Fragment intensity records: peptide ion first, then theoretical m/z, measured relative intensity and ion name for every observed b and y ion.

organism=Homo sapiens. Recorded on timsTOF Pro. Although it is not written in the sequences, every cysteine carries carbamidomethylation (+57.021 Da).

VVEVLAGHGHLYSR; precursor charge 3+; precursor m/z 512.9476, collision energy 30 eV
262.151 117 y2
328.187 259 b3
338.182 265 y5++
366.693 313 y6++
425.214 563 y3
435.222 936 y7++
463.733 623 y8++
499.252 490 y9++
538.298 548 y4
540.339 214 b5
555.794 740 y10++
556.814 202 b11++
605.328 361 y11++
638.346 343 b12++
669.849 578 y12++
675.357 388 y5
719.383 283 y13++
732.379 999 y6
862.478 132 b9
869.438 244 y7
926.459 575 y8
997.496 171 y9
1110.580 156 y10
1209.649 72 y11

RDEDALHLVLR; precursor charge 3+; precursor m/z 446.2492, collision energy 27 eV
288.203 225 y2
319.211 376 y5++
350.667 247 b6++
375.753 145 y6++
387.271 952 y3
401.178 180 b3
411.271 205 y7++
419.196 142 b7++
475.738 190 b8++
500.355 999 y4
516.205 547 b4
525.272 79 b9++
533.306 104 y9++
587.242 952 b5
637.414 613 y5
700.326 658 b6
750.498 408 y6
821.536 35 y7
837.385 149 b7
950.469 126 b8
1180.632 38 y10

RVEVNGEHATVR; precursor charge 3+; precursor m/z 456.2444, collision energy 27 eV
256.177 47 b2
274.187 151 y2
292.169 310 y5++
299.669 160 b5++
328.180 173 b6++
375.235 262 y3
385.201 98 y7++
385.219 447 b3
442.223 186 y8++
446.272 999 y4
461.230 226 b8++
484.288 487 b4
496.749 148 b9++
547.273 82 b10++
556.278 122 y10++
583.331 510 y5
598.331 211 b5
605.812 93 y11++
655.352 387 b6
712.374 215 y6
769.395 188 y7
784.395 828 b7
883.438 102 y8
921.454 71 b8
982.506 87 y9
1111.549 44 y10

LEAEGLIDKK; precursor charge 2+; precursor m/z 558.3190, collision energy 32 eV
243.134 461 b2
275.208 712 y2
314.171 443 b3
390.235 963 y3
443.214 532 b4
500.235 879 b5
503.319 891 y4
613.319 287 b6
673.424 999 y6
726.403 407 b7
802.467 801 y7
841.430 215 b8
873.504 132 y8
1002.547 580 y9

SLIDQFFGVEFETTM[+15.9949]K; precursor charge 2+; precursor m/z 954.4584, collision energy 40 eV
294.148 730 y2
314.207 550 b3
395.196 999 y3
429.234 292 b4
496.244 348 y4
557.293 460 b5
625.286 696 y5
704.361 561 b6
772.355 135 y6
851.430 123 b7
901.397 505 y7
1000.466 584 y8
1007.520 449 b9
1057.487 618 y9
1204.555 146 y10
1351.624 258 y11

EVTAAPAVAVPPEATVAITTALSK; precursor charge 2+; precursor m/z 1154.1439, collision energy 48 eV
401.203 459 b4
472.240 734 b5
569.293 459 b6
620.361 133 y6
640.330 642 b7
739.398 489 b8
804.483 530 y8
810.436 999 b9
909.504 897 b10
1004.599 500 y10
1398.784 408 y14